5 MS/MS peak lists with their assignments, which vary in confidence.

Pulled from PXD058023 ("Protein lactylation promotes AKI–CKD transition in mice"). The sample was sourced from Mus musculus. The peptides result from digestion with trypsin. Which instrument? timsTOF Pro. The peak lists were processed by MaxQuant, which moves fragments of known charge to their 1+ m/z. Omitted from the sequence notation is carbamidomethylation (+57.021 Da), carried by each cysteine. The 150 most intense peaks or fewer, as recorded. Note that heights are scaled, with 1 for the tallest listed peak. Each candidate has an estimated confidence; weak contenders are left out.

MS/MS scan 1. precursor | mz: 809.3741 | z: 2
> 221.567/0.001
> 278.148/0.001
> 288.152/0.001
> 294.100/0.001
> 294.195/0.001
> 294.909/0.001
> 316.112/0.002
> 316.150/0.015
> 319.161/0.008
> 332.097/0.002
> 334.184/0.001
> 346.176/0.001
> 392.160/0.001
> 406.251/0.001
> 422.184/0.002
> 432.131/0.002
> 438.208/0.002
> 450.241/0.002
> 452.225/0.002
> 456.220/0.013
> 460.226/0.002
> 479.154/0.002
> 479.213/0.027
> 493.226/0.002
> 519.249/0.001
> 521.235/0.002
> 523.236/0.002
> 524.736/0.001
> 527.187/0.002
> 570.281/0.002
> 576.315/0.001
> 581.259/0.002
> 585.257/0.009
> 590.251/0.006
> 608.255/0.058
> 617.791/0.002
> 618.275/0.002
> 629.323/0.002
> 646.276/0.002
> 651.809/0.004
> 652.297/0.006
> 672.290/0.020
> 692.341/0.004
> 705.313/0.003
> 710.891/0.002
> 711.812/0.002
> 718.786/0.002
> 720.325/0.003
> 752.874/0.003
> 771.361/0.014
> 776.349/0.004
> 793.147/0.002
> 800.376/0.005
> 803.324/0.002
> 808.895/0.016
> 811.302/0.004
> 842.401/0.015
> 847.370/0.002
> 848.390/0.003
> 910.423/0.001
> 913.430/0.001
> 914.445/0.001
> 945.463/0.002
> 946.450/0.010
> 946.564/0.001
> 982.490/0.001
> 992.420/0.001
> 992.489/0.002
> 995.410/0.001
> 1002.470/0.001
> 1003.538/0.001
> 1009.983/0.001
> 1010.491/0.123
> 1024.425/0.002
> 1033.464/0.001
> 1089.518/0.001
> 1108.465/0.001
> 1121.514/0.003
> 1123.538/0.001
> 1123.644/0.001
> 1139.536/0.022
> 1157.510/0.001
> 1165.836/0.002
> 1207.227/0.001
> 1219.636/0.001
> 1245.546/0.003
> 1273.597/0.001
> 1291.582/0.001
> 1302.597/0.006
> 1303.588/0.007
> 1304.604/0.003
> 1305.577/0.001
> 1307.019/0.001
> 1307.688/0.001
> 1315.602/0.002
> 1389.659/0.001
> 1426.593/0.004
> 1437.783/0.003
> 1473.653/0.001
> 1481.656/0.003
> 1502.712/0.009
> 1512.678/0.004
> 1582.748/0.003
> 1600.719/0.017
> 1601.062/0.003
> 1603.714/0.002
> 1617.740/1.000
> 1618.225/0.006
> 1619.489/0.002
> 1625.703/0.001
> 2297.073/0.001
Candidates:
#1 DK(lac)YEPAAVSEHGDK [favoured]
Peak annotations: a2 = 288.152, b2 = 316.150, y3 = 319.161, y4-H2O = 438.208, y4 = 456.220, b3 = 479.213, internal K(lac)YE = 493.226, y5 = 585.257, b4-H2O = 590.251, b4 = 608.255, y6 = 672.290, b5 = 705.313, y7 = 771.361, b6 = 776.349, y8 = 842.401, y9 = 913.430, b8 = 946.450, y10-H2O = 992.489, y10 = 1010.491, y11-H2O = 1121.514, y11 = 1139.536, y12 = 1302.597, y13 = 1502.712, precursor = 1617.740

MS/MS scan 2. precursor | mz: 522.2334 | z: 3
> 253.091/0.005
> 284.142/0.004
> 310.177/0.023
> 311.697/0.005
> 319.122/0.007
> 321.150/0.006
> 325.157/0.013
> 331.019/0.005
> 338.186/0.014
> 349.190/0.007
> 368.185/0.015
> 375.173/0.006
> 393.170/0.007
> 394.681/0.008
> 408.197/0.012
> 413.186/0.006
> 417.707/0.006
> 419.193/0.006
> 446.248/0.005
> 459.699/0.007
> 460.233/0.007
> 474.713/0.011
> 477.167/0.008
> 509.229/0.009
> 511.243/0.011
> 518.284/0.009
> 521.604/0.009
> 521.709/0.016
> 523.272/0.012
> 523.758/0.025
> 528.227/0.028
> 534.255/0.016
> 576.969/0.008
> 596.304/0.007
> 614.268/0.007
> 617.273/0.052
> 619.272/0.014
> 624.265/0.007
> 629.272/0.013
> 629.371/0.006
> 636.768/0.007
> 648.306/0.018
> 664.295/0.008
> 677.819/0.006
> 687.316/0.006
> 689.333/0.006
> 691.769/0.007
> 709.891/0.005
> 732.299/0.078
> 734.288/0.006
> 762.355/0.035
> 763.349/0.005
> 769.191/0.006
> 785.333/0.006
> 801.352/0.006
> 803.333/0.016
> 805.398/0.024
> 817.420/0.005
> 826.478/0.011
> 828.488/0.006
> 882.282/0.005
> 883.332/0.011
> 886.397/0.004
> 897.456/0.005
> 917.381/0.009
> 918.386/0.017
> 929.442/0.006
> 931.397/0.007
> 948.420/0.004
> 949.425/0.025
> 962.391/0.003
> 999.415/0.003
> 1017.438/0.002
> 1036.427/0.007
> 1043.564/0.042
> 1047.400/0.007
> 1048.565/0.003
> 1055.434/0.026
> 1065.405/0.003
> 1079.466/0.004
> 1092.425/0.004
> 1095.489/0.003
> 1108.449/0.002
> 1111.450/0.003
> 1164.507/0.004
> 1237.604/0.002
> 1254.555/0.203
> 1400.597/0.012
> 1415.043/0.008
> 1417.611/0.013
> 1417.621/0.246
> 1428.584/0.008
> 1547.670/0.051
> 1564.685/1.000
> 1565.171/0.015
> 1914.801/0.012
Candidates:
#1 FYK(lac)HNADFCYK [favoured]
Peak annotations: y2 = 310.177, y6-H2O++ = 393.170, b6-H2O++ = 408.197, b7++ = 474.713, y4 = 617.273, y9-NH3++ = 619.272, b4 = 648.306, y5 = 732.299, b5 = 762.355, y6-H2O = 785.333, y6 = 803.333, y7 = 917.381, b7-NH3 = 931.397, b7 = 948.420, y8-H2O = 1036.427, b8 = 1095.489, y9 = 1254.555, y10 = 1417.621, precursor = 1564.685

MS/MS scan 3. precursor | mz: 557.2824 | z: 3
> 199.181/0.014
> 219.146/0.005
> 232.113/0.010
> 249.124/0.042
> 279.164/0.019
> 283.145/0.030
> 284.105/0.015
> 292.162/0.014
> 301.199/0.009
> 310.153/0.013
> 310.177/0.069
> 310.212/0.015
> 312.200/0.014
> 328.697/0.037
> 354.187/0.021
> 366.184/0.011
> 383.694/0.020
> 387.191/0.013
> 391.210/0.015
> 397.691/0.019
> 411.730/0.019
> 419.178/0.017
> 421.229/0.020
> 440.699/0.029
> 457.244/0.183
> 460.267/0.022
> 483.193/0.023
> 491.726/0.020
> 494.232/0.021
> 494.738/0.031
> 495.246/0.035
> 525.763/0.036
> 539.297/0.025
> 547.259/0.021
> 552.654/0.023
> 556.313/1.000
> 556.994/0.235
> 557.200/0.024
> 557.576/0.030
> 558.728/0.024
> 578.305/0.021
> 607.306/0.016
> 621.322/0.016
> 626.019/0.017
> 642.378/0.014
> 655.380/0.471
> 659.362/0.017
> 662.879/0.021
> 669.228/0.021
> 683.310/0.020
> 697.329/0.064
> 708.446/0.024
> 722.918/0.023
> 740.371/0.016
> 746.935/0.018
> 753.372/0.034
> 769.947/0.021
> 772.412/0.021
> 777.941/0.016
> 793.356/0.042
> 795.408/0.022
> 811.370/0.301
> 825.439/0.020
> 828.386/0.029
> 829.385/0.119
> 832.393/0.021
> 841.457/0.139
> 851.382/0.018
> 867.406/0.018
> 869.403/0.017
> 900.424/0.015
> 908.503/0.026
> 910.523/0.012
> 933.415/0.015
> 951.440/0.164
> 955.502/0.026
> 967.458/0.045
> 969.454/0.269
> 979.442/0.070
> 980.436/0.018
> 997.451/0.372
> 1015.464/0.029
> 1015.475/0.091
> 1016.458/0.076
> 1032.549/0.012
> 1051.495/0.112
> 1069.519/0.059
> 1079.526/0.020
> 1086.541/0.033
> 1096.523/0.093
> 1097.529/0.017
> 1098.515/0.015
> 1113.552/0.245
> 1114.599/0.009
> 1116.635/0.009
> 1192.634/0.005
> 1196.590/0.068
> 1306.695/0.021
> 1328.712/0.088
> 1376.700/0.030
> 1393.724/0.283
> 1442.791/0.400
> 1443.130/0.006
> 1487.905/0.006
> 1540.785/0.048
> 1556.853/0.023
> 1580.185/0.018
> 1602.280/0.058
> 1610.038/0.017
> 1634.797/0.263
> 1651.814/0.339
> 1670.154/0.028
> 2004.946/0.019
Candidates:
#1 EFSHK(hib)NWVVFYK [probable]
Peak annotations: a2 = 249.124, y2 = 310.177, y6++ = 421.229, y3 = 457.244, b4-H2O = 483.193, b9++ = 607.306, y5 = 655.380, b5-H2O = 697.329, b11-H2O++ = 753.372, b6-H2O = 811.370, b6 = 829.385, y6 = 841.457, y7 = 955.502, b7-H2O = 997.451, b7 = 1015.464, b8-H2O = 1096.523, b8-H2O isotope = 1097.529, y9 = 1306.695, y10-NH3 = 1376.700, y10 = 1393.724, y11 = 1540.785

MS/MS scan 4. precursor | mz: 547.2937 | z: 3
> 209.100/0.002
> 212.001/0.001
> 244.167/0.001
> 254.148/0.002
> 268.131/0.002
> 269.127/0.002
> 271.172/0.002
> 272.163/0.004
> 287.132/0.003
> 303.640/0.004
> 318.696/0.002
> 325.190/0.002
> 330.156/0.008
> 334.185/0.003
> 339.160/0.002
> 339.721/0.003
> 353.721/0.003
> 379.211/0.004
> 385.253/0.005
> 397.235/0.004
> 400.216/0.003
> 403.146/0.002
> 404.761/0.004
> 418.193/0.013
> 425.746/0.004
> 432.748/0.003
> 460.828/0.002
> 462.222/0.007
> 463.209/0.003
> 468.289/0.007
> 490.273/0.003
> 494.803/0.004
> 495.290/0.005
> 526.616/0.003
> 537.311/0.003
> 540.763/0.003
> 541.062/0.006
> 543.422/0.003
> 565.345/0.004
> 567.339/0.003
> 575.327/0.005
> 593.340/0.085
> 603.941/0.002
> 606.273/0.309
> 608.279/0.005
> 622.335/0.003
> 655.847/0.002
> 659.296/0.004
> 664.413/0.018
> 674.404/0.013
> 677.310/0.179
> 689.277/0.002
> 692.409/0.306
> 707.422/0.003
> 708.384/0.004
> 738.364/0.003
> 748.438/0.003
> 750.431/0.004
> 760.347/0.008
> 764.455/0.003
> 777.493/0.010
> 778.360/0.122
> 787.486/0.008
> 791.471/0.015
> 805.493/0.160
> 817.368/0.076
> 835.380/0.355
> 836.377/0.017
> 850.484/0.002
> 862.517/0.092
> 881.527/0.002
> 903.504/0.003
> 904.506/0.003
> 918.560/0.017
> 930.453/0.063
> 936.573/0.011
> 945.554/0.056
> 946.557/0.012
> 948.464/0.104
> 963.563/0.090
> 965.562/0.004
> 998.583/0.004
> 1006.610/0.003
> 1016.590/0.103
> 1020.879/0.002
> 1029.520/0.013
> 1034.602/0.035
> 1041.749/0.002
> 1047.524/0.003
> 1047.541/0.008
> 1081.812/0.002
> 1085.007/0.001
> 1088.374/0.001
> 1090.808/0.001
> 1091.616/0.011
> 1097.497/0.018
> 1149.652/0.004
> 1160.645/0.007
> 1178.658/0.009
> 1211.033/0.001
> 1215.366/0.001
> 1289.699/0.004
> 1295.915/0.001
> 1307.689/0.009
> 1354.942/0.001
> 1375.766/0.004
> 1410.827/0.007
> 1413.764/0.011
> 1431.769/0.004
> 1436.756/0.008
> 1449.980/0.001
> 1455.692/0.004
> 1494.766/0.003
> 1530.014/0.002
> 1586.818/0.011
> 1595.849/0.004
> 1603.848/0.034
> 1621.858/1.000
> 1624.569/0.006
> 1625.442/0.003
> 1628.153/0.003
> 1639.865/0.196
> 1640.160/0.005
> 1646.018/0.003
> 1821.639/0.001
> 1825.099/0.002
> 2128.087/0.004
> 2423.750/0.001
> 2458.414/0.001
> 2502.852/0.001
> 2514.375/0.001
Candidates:
#1 AHGLK(hib)VLGTAGSEEGK [uncertain]
Peak annotations: internal LGT-H2O = 254.148, internal LGT = 272.163, y6++ = 303.640, y7-H2O++ = 330.156, y7++ = 339.160, b4 = 379.211, internal GSEE = 403.146, y9++ = 418.193, y4 = 462.222, b11-H2O++ = 537.311, a5 = 565.345, b5-H2O = 575.327, b5 = 593.340, y6 = 606.273, y12-H2O++ = 622.335, y7-H2O = 659.296, a6 = 664.413, b6-H2O = 674.404, y7 = 677.310, b6 = 692.409, y8-H2O = 760.347, a7 = 777.493, y8 = 778.360, b7-H2O = 787.486, b7 = 805.493, y9-H2O = 817.368, y9 = 835.380, y9 isotope = 836.377, b8 = 862.517, y10-H2O = 930.453, b9-H2O = 945.554, b9-H2O isotope = 946.557, y10 = 948.464, b9 = 963.563, a10 = 1006.610, b10-H2O = 1016.590, y11-H2O = 1029.520, b10 = 1034.602, y11 = 1047.524, b11 = 1091.616, b12-H2O = 1160.645, b12 = 1178.658, b13 = 1307.689, y14-H2O = 1413.764, y14 = 1431.769, precursor = 1639.865

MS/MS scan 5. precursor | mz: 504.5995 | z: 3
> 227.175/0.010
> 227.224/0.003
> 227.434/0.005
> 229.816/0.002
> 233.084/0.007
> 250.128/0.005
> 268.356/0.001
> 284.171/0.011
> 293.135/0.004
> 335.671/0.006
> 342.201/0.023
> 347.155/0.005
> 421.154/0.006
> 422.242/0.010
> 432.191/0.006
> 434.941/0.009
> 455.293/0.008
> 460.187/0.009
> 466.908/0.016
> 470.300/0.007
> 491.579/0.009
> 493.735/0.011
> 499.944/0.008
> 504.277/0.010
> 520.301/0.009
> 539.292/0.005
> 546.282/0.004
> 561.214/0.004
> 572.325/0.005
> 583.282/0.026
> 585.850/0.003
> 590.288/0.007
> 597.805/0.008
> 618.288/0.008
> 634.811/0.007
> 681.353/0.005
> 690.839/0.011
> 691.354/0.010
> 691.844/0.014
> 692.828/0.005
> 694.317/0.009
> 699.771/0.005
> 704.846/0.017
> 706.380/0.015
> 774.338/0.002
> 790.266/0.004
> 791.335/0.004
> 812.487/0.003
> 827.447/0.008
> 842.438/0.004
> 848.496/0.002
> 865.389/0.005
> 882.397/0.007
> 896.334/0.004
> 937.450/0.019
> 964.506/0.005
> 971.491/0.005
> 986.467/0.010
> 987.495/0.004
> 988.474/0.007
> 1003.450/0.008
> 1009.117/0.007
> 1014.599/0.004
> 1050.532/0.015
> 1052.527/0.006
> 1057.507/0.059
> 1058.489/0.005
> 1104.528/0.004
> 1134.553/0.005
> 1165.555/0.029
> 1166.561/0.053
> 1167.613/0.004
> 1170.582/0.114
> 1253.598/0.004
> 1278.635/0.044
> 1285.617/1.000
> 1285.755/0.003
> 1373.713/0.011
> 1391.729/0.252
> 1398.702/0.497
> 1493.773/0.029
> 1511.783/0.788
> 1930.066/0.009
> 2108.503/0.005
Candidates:
#1 ILDWHVANTDK(lac)K [outside chance]
Peak annotations: b2 = 227.175, b3 = 342.201, y4-NH3 = 546.282, b10++ = 583.282, y11-H2O++ = 690.839, b9 = 1050.532, b10 = 1165.555, y9 = 1170.582, y10 = 1285.617, y11 = 1398.702, precursor = 1511.783